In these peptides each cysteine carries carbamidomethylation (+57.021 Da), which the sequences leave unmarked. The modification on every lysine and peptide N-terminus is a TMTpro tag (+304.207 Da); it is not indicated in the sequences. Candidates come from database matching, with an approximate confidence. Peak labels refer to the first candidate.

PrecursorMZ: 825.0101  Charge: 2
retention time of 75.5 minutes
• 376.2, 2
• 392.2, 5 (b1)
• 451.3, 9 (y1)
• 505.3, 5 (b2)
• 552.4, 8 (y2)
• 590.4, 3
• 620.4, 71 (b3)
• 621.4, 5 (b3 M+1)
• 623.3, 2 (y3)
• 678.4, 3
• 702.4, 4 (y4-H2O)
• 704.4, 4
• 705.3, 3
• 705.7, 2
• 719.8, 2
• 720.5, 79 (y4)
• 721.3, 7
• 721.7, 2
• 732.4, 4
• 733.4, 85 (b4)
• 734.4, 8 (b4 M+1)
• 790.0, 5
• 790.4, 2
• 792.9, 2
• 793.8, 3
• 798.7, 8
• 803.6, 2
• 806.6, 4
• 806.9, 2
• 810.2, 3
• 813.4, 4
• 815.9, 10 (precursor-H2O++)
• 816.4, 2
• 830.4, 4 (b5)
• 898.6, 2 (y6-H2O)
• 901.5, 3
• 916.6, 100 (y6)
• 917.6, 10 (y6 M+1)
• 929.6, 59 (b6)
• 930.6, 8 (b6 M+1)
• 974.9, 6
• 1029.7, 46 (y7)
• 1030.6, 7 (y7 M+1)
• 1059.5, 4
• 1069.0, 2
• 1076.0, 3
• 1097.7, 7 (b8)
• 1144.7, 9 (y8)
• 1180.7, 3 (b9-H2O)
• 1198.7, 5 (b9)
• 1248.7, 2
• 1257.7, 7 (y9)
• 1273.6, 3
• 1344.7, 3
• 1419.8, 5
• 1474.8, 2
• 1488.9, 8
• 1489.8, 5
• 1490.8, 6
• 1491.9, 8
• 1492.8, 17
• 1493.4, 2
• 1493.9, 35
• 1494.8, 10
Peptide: SLDIPVPATK, 99%
Molecular formula: C63[13C]14H131N13[15N]4O21 | Calculated mass: 1648.0057 Da | Error: -0.0 ppm | Intensity explained: 75% | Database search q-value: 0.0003 | From protein: Purple acid phosphatase/fibronectin domain protein (KY5_7861, A0A291QME8) | Position in protein: 515-524 | Measured neutral mass: 1648.006 Da | Residues the ladder does not order: none

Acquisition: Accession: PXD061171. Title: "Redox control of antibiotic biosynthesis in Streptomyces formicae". Species sampled: Streptomyces formicae. Biomass from SFM agar (5 days, cellophane) lysed in SDS, chloroform/methanol precipitation, trypsin digestion in SDC, TMT16plex labelling, pooled, high-pH reversed-phase fractionation, LC-MS/MS on Orbitrap Eclipse. Conditions of this sample: material: whole-cell biomass; medium: SFM agar; time: 5 days growth. The enzyme used for digestion was trypsin. Fragmentation was carried out by CID, with Orbitrap Eclipse as the instrument. The fragment scans are low resolution (about ±0.5 m/z).